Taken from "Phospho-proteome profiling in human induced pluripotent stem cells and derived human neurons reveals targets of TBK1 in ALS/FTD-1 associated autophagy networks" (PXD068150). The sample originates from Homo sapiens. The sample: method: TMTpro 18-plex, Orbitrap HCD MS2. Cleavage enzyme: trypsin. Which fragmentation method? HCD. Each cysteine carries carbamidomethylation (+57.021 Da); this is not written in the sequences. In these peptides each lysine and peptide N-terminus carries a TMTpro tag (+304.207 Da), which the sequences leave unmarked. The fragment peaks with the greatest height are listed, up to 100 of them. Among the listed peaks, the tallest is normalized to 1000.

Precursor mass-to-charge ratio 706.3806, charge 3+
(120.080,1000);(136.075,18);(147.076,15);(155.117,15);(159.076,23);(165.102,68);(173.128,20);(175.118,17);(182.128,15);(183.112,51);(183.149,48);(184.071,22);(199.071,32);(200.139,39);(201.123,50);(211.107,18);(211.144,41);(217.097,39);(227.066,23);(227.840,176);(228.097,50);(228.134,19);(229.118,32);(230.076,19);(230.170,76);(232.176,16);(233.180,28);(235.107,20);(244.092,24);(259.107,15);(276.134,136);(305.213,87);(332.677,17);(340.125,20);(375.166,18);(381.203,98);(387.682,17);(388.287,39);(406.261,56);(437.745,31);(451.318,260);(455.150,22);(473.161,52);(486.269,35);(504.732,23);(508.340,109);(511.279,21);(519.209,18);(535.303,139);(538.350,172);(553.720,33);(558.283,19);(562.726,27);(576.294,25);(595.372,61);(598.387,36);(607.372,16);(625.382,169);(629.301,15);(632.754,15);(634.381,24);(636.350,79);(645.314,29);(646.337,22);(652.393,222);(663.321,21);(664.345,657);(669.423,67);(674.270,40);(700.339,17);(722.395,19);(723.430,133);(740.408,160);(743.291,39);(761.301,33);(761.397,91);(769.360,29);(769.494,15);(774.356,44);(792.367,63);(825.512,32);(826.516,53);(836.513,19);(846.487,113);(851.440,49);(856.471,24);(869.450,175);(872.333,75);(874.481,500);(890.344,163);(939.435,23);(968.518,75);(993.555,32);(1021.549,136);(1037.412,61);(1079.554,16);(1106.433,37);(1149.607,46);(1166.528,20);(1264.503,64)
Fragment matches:
120.08 F immonium
183.15 internal-PL-CO
200.14 internal-QV-CO
201.12 internal-VE-CO
211.11 internal-VE-H2O
211.14 internal-PL
228.13 internal-QV
229.12 internal-VE
276.13 internal-FQ
305.21 whole tag
406.26 b1
451.32 y1
486.27 internal-PLFQ
535.30 b2
538.35 y2
607.37 y3-H2O
625.38 y3
636.35 a3
646.34 b3-H2O
664.35 b3
722.40 y4-H2O
740.41 y4
761.40 b4
846.49 a5
851.44 y5-H2O
856.47 b5-H2O
869.45 y5
874.48 b5
968.52 y6
993.56 a6
1021.55 b6
1079.55 y7-NH3
1149.61 b7
Leading candidate: TEEPLFQVEDSSK
Probability: 0.99
Elemental formula: C81[13C]14H151N17[15N]4O32
Precursor error: +0.7 ppm
Share of listed intensity explained: 62%
Backbone bonds with an ion: 12 of 12
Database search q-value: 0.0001
Protein: Late secretory pathway protein AVL9 homolog (AVL9, Q8NBF6)
Position in protein: 293-305
Taxon: Homo sapiens
Residues whose order the peaks leave open: none